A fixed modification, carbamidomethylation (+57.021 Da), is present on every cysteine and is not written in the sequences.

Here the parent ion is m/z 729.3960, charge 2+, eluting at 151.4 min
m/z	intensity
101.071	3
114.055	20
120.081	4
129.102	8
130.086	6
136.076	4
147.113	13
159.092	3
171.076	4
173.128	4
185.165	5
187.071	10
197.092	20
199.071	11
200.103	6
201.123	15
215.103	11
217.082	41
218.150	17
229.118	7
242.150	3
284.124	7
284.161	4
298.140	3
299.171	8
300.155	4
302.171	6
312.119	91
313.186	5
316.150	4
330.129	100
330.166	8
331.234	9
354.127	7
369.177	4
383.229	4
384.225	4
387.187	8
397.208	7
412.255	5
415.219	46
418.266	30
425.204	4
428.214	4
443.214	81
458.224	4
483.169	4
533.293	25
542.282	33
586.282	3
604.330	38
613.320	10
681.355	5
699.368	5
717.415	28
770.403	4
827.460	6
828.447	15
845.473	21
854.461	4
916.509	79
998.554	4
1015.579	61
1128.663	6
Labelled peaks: imm Q = 101.071 | b1+ = 114.055 | y1-H2O+ = 129.102 | y1-NH3+ = 130.086 | y1+ = 147.113 | internal-AD = 187.071 | b2-H2O+ = 197.092 | internal-TD-H2O = 199.071 | internal-AQ = 200.103 | y2-NH3+ = 201.123 | b2+ = 215.103 | internal-TD = 217.082 | y2+ = 218.150 | internal-DI = 229.118 | internal-QL = 242.150 | internal-DSL-H2O = 298.140 | internal-VAQ = 299.171 | internal-LAD = 300.155 | b3-H2O+ = 312.119 | internal-AQL = 313.186 | internal-DSL = 316.150 | b3+ = 330.129 | internal-TDI = 330.166 | y3+ = 331.234 | internal-AQLA = 384.225 | internal-LADS = 387.187 | internal-IVAQ = 412.255 | a4+ = 415.219 | y4+ = 418.266 | b4-H2O+ = 425.204 | internal-QLAD = 428.214 | b4+ = 443.214 | y5+ = 533.293 | b5+ = 542.282 | y6+ = 604.330 | b6+ = 613.320 | y7+ = 717.415 | y8-H2O+ = 827.460 | y8-NH3+ = 828.447 | y8+ = 845.473 | b8+ = 854.461 | y9+ = 916.509 | y10-NH3+ = 998.554 | y10+ = 1015.579 | y11+ = 1128.663
Candidate sequences: {"(ac)-ATDIVAQLADSLAK": "99%"}
Modifications: acetylation on the N-terminus
Chemical formula: C63H108N16O23
Calculated monoisotopic mass: 1456.7773 Da
Error: +0.1 ppm
Explained intensity: 91%
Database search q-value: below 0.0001
From protein: Ran GTPase-activating protein 1 (rangap1a, A0A8C4EG37)
Position in protein: 2-15
Species: Dicentrarchus labrax
Order not shown by the fragments: none

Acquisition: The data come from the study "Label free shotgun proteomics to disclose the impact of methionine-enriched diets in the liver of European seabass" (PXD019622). Organism: Dicentrarchus labrax. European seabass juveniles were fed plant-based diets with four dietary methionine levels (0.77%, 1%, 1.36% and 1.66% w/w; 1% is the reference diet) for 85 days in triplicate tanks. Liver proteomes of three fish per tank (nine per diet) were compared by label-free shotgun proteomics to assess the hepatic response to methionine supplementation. Recorded for this sample: material: liver; time: 85 days of feeding. The peptides come from proteins digested with trypsin. Recorded on Q Exactive.